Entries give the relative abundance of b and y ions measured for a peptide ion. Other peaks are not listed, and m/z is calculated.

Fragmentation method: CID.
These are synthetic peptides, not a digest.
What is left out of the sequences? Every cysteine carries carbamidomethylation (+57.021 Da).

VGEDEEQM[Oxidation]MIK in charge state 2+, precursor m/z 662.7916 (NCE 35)
260.197 | 21 = y2; 286.140 | 14 = b3; 391.237 | 13 = y3; 398.191 | 1 = y6++;
401.167 | 34 = b4; 462.712 | 2 = y7++; 520.225 | 9 = y8++; 530.209 | 16 = b5;
538.273 | 80 = y4; 584.747 | 24 = y9++; 613.257 | 51 = y10++; 666.331 | 7 = y5;
787.310 | 21 = b7; 795.374 | 100 = y6; 924.417 | 77 = y7; 934.346 | 7 = b8;
1039.443 | 77 = y8; 1065.386 | 21 = b9; 1168.486 | 11 = y9; 1178.470 | 63 = b10;
1225.508 | 29 = y10

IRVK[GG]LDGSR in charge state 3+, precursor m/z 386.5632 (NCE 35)
175.119 | 4 = y1; 217.603 | 2 = y4++; 262.151 | 4 = y2; 270.192 | 24 = b2;
274.145 | 12 = y5++; 306.203 | 76 = b4++; 319.172 | 57 = y3; 362.745 | 100 = b5++;
369.261 | 20 = b3; 395.214 | 8 = y6++; 420.259 | 33 = b6++; 434.199 | 80 = y4;
444.749 | 37 = y7++; 448.769 | 4 = b7++; 522.799 | 35 = y8++; 547.283 | 59 = y5;
611.399 | 16 = b4; 724.483 | 2 = b5

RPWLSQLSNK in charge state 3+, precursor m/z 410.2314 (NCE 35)
147.113 | 7 = y1; 231.140 | 9 = y4++; 254.161 | 89 = b2; 261.156 | 9 = y2;
277.166 | 17 = b4++; 295.169 | 24 = y5++; 320.682 | 48 = b5++; 338.685 | 35 = y6++;
348.188 | 72 = y3; 384.711 | 48 = b6++; 395.227 | 11 = y7++; 440.240 | 9 = b3;
441.253 | 91 = b7++; 461.272 | 100 = y4; 484.769 | 13 = b8++; 488.267 | 91 = y8++;
536.793 | 4 = y9++; 541.791 | 4 = b9++; 553.325 | 46 = b4; 589.330 | 41 = y5;
640.357 | 17 = b5; 676.362 | 24 = y6; 768.415 | 11 = b6

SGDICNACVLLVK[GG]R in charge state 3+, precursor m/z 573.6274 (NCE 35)
175.119 | 7 = y1; 258.666 | 6 = y3++; 260.088 | 29 = b3; 315.208 | 10 = y4++;
371.750 | 20 = y5++; 373.172 | 19 = b4; 417.257 | 42 = y2; 421.285 | 8 = y6++;
501.300 | 23 = y7++; 516.325 | 94 = y3; 533.202 | 10 = b5; 536.818 | 32 = y8++;
593.840 | 29 = y9++; 629.409 | 72 = y4; 647.245 | 5 = b6; 673.855 | 100 = y10++;
718.282 | 8 = b7; 730.397 | 52 = y11++; 742.493 | 42 = y5; 772.882 | 8 = b13++;
787.911 | 49 = y12++; 816.421 | 25 = y13++; 841.562 | 8 = y6; 878.313 | 13 = b8;
977.382 | 35 = b9; 1001.592 | 4 = y7; 1072.630 | 1 = y8; 1090.466 | 18 = b10;
1186.672 | 1 = y9; 1203.550 | 6 = b11

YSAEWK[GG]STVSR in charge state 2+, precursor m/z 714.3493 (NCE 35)
251.103 | 3 = b2; 262.151 | 20 = y2; 322.140 | 4 = b3; 361.219 | 13 = y3;
396.222 | 3 = y6++; 440.203 | 2 = b6++; 451.182 | 14 = b4; 462.267 | 22 = y4;
483.719 | 1 = b7++; 489.262 | 25 = y7++; 549.299 | 100 = y5; 553.783 | 10 = y8++;
583.777 | 6 = b9++; 589.302 | 44 = y9++; 627.293 | 3 = b10++; 632.818 | 21 = y10++;
637.262 | 19 = b5; 791.437 | 67 = y6; 879.400 | 45 = b6; 966.432 | 10 = b7;
977.516 | 60 = y7; 1067.479 | 9 = b8; 1106.559 | 21 = y8; 1166.548 | 16 = b9;
1177.596 | 7 = y9; 1253.580 | 8 = b10; 1264.628 | 1 = y10

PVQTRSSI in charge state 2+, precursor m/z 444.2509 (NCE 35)
197.128 | 18 = b2; 219.134 | 2 = y2; 291.672 | 6 = b5++; 306.166 | 2 = y3;
325.187 | 15 = b3; 335.188 | 4 = b6++; 346.190 | 5 = y6++; 378.704 | 17 = b7++;
395.725 | 15 = y7++; 426.235 | 80 = b4; 462.267 | 12 = y4; 563.315 | 23 = y5;
582.336 | 5 = b5; 669.368 | 3 = b6; 691.373 | 100 = y6; 756.400 | 3 = b7;
790.442 | 9 = y7

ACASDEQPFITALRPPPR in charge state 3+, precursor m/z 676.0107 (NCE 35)
232.075 | 5 = b2; 303.112 | 3 = b3; 369.224 | 1 = y3; 454.277 | 4 = y8++;
466.277 | 1 = y4; 505.171 | 4 = b5; 584.353 | 3 = y10++; 632.880 | 34 = y11++;
634.214 | 4 = b6; 696.909 | 17 = y12++; 761.430 | 12 = y13++; 762.272 | 14 = b7;
818.944 | 20 = y14++; 862.460 | 61 = y15++; 897.979 | 100 = y16++; 907.547 | 2 = y8

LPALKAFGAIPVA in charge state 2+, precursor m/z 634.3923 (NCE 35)
286.176 | 61 = y3; 399.260 | 18 = y4; 527.319 | 4 = y6; 540.334 | 7 = b11++;
589.868 | 32 = b12++; 741.466 | 11 = b7; 869.524 | 21 = b9; 982.608 | 100 = b10

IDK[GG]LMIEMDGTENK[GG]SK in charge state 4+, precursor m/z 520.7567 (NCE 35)
229.118 | 13 = b2; 234.145 | 7 = y2; 292.674 | 4 = b4++; 295.666 | 3 = y4++;
331.493 | 2 = y8+++; 358.194 | 21 = b5++; 360.188 | 2 = y5++; 375.173 | 4 = y9+++;
410.712 | 3 = y6++; 414.736 | 16 = b6++; 418.187 | 7 = y10+++; 439.222 | 16 = y7++;
455.882 | 54 = y11+++; 471.256 | 9 = b3; 476.283 | 6 = y3; 479.257 | 14 = b7++;
496.736 | 22 = y8++; 499.562 | 23 = y12+++; 537.257 | 4 = y13+++; 544.778 | 6 = b8++;
562.256 | 35 = y9++; 584.340 | 16 = b4; 590.326 | 13 = y4; 602.291 | 13 = b9++;
616.294 | 9 = b14+++; 617.969 | 50 = y14+++; 626.777 | 100 = y10++; 630.802 | 6 = b10++;
645.305 | 5 = b15+++; 656.312 | 50 = y15+++; 681.326 | 4 = b11++; 683.319 | 73 = y11++;
715.381 | 38 = b5; 719.368 | 4 = y5; 745.847 | 2 = b12++; 748.840 | 14 = y12++;
802.868 | 1 = b13++; 805.382 | 2 = y13++; 820.416 | 1 = y6; 828.465 | 7 = b6;
877.437 | 2 = y7; 957.507 | 3 = b7; 992.464 | 1 = y8

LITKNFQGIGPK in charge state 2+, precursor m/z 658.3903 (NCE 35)
227.175 | 19 = b2; 244.166 | 25 = y2; 301.187 | 19 = y3; 328.223 | 6 = b3;
359.218 | 9 = b6++; 373.713 | 9 = y7++; 414.271 | 12 = y4; 423.248 | 6 = b7++;
456.318 | 9 = b4; 471.293 | 22 = y5; 494.782 | 28 = y9++; 508.300 | 6 = b9++;
536.811 | 56 = b10++; 545.306 | 100 = y10++; 570.361 | 38 = b5; 585.338 | 28 = b11++;
599.351 | 31 = y6; 601.848 | 56 = y11++; 717.429 | 22 = b6; 746.420 | 41 = y7;
845.488 | 41 = b7; 860.462 | 97 = y8; 902.509 | 47 = b8; 988.557 | 22 = y9;
1015.594 | 16 = b9; 1072.615 | 22 = b10; 1089.605 | 44 = y10; 1169.668 | 22 = b11

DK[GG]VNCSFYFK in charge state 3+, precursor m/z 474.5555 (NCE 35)
147.113 | 11 = y1; 229.124 | 23 = b3++; 286.145 | 5 = b4++; 294.181 | 21 = y2;
302.660 | 8 = y4++; 346.176 | 17 = y5++; 358.172 | 26 = b2; 366.161 | 24 = b5++;
409.677 | 31 = b6++; 426.191 | 28 = y6++; 457.245 | 100 = y3; 483.211 | 22 = b7++;
532.747 | 32 = y8++; 564.743 | 8 = b8++; 571.283 | 13 = b4; 604.313 | 84 = y4;
638.277 | 9 = b9++; 691.345 | 46 = y5; 731.314 | 6 = b5; 818.346 | 4 = b6;
851.376 | 6 = y6; 965.419 | 2 = y7

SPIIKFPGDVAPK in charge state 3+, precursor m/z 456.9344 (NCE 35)
185.092 | 11 = b2; 244.166 | 3 = y2; 298.176 | 9 = b3; 315.203 | 3 = y3;
342.190 | 20 = y7++; 343.715 | 4 = b6++; 411.260 | 4 = b4; 414.271 | 9 = y4;
415.724 | 7 = y8++; 478.266 | 4 = b9++; 479.771 | 29 = y9++; 527.800 | 4 = b10++;
529.298 | 4 = y5; 536.313 | 54 = y10++; 539.355 | 1 = b5; 563.319 | 4 = b11++;
586.320 | 7 = y6; 592.856 | 100 = y11++; 641.382 | 9 = y12++; 683.372 | 20 = y7;
686.424 | 9 = b6; 830.441 | 16 = y8; 958.536 | 1 = y9

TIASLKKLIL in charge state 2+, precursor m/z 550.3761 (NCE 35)
215.139 | 27 = b2; 245.186 | 8 = y2; 286.176 | 8 = b3; 358.270 | 2 = y3;
364.276 | 7 = y6++; 373.208 | 4 = b4; 407.792 | 7 = y7++; 428.287 | 5 = b8++;
443.310 | 100 = y8++; 484.829 | 42 = b9++; 486.365 | 16 = y4; 499.852 | 8 = y9++;
614.460 | 18 = y5; 727.544 | 11 = y6; 742.482 | 12 = b7; 814.576 | 20 = y7;
855.566 | 22 = b8; 885.613 | 65 = y8; 968.650 | 6 = b9

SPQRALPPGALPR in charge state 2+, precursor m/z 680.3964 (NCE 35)
272.172 | 17 = y2; 305.687 | 3 = y6++; 313.151 | 4 = b3; 354.214 | 1 = y7++;
375.716 | 5 = b7++; 385.256 | 6 = y3; 410.756 | 4 = y8++; 424.243 | 3 = b8++;
446.274 | 8 = y9++; 452.754 | 5 = b9++; 456.293 | 6 = y4; 469.252 | 18 = b4;
488.272 | 15 = b10++; 513.314 | 8 = y5; 524.325 | 24 = y10++; 540.289 | 10 = b5;
544.814 | 18 = b11++; 588.354 | 26 = y11++; 593.341 | 6 = b12++; 610.367 | 15 = y6;
636.880 | 51 = y12++; 653.373 | 53 = b6; 707.420 | 100 = y7; 750.426 | 4 = b7;
820.504 | 31 = y8; 847.478 | 4 = b8; 891.541 | 49 = y9; 904.500 | 6 = b9;
975.537 | 19 = b10; 1047.642 | 3 = y10; 1088.621 | 44 = b11; 1185.674 | 9 = b12